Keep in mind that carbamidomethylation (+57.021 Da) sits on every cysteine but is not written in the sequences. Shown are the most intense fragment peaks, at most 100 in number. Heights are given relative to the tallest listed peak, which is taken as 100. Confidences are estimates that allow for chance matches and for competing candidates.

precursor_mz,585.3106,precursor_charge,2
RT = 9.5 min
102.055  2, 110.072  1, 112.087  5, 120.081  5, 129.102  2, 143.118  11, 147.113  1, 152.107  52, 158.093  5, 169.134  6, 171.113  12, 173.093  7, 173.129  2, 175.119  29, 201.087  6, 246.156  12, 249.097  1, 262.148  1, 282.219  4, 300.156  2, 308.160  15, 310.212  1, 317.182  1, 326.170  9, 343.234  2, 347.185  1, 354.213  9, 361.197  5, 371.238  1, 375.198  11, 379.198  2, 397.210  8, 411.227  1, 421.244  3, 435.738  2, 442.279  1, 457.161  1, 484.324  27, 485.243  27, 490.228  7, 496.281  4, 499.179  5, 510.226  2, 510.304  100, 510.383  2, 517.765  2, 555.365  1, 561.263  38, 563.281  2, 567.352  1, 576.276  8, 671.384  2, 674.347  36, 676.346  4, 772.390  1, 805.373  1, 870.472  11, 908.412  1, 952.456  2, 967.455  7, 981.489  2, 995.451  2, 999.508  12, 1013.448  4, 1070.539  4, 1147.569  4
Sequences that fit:
1. VAEK[Crotonyl]IADEAR	confident, 99%
Mods: crotonylation on K4; Explained intensity: 38%; Species: Escherichia coli; Neutral mass: 1168.607 Da; Residues the ladder does not order: none
Explained peaks: y5 = 561.263; y6 = 674.347; y1 = 175.119; y2 = 246.156; y8 = 999.508; b2 = 171.113; y7 = 870.472; y3 = 375.198; a2 = 143.118; int AEK[Crotonyl] = 397.210; y4 = 490.228; immonium R-NH3 = 112.087; y1-NH3 = 158.093; y9 = 1070.539; b4 = 496.281; y8-H2O = 981.489; immonium E = 102.055; y7^2 = 435.738; int AEK[Crotonyl]-H2O = 379.198; b3 = 300.156

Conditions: This sample is of Escherichia coli origin. The sample: material: whole-cell protein; genotype: wild type; extract: crotonyl-lysine peptide enrichment. Peptides were produced with trypsin as the protease. MS2 spectra: HCD, acquired on Q Exactive.